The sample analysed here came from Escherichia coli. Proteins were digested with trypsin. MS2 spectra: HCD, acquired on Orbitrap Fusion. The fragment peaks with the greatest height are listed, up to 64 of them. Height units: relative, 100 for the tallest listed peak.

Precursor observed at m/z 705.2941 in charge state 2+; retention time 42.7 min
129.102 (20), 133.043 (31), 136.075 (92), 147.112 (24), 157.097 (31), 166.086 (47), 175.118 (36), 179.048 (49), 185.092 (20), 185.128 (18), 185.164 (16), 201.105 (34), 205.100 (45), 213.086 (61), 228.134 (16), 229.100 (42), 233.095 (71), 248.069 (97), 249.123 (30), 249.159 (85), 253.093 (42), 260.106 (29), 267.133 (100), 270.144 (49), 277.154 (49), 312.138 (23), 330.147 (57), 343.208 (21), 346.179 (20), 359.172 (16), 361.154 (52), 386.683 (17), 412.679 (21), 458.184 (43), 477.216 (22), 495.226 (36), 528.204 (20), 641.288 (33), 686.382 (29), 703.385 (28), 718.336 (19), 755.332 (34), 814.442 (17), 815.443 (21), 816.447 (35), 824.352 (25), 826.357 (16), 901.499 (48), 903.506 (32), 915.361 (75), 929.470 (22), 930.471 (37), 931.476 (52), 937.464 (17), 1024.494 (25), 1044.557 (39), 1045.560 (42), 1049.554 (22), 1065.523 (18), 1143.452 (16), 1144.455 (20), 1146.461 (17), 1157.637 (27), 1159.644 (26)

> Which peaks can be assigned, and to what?
166.09  y1
267.13  y2
495.23  y4
253.09  b2
528.20  b5
641.29  b6
755.33  b7
915.36  b8
458.18  b8²⁺
1143.45  b10
249.12  y2-H2O
477.22  y4-H2O
312.14  internal-PMT-H2O
330.15  internal-PMT
133.04  imm. C(cam)
1144.46  b10 13C

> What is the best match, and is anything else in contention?
HDSSTLNC(+57.02)PMTF
Reliability: 0.99

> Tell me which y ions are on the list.
y1, y2 and y4.

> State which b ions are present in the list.
b2, b5, b6, b7, b8 and b10.

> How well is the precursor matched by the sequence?
The deviation from the calculated m/z of 705.2948 is -1.1 ppm.